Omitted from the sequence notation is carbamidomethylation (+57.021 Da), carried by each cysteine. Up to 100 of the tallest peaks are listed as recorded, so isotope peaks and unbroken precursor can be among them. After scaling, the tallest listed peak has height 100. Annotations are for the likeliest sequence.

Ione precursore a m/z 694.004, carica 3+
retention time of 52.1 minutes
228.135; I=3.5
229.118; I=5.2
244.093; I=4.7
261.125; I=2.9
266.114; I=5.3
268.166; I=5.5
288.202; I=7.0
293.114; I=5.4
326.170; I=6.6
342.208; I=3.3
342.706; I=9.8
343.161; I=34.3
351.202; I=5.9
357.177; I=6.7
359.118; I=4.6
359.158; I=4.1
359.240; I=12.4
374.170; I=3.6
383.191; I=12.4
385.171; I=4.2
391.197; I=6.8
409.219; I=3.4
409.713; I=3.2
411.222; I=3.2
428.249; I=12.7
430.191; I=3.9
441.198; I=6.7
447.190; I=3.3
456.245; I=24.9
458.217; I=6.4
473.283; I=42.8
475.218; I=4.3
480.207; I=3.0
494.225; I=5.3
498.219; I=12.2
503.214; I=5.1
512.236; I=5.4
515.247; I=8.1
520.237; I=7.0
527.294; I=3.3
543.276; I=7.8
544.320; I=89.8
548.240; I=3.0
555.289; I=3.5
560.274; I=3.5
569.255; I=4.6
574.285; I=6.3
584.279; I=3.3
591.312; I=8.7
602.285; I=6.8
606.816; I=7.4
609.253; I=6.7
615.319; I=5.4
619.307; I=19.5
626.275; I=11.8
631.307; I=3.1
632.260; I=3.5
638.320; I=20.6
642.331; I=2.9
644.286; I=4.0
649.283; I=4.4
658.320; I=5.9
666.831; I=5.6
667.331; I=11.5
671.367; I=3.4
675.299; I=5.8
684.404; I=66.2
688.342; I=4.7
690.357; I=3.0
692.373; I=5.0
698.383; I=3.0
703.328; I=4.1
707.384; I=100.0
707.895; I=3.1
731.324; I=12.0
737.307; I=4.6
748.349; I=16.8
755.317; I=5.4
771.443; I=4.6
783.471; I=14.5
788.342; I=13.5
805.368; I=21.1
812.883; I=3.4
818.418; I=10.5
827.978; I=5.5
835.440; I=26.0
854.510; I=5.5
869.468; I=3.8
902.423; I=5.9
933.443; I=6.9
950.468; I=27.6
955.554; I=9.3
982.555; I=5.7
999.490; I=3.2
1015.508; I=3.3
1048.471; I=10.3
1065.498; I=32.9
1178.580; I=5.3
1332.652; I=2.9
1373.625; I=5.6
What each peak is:
288.202 → y2+
359.240 → y3+
473.283 → y4+
544.320 → y5+
707.384 → y6+
835.440 → y7+
950.468 → y8+
1065.498 → y9+
1178.580 → y10+
638.320 → y11++
1332.652 → y12+
666.831 → y12++
812.883 → y14++
229.118 → b2+
343.161 → b3+
456.245 → b4+
619.307 → b5+
748.349 → b6+
805.368 → b7+
902.423 → b8+
1015.508 → b9+
1373.625 → b12+
527.294 → y5-NH3+
690.357 → y6-NH3+
818.418 → y7-NH3+
409.713 → y7-NH3++
933.443 → y8-NH3+
1048.471 → y9-NH3+
658.320 → y12-NH3++
602.285 → b5-NH3+
731.324 → b6-NH3+
788.342 → b7-NH3+
428.249 → a4+
591.312 → a5+
228.135 → internal-NL
244.093 → internal-EN
268.166 → internal-GPL
293.114 → internal-YE
326.170 → internal-PLD
357.177 → internal-ENL
359.118 → internal-DDQ
383.191 → internal-GPLD
391.197 → internal-NLY
441.198 → internal-PLDD
447.190 → internal-YEGP
520.237 → internal-ENLY
569.255 → internal-PLDDQ
Best hit: VENLYEGPLDDQYANAIR (prob. 99%)
Mods: none; Elemental formula: C91H138N24O32; Bond coverage: 15 of 17; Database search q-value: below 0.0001; From protein: Elongation factor 2 (LOS1, Q9ASR1)

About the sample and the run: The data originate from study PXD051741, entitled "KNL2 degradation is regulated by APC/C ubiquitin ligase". Organism: Arabidopsis thaliana. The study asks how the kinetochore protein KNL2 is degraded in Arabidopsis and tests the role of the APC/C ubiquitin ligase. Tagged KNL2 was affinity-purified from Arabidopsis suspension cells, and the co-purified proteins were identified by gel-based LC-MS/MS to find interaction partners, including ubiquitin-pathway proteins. Sample conditions: extract: IgG bead affinity purification, in-gel tryptic digest. Enzyme used for proteolysis: trypsin. Which instrument? maXis.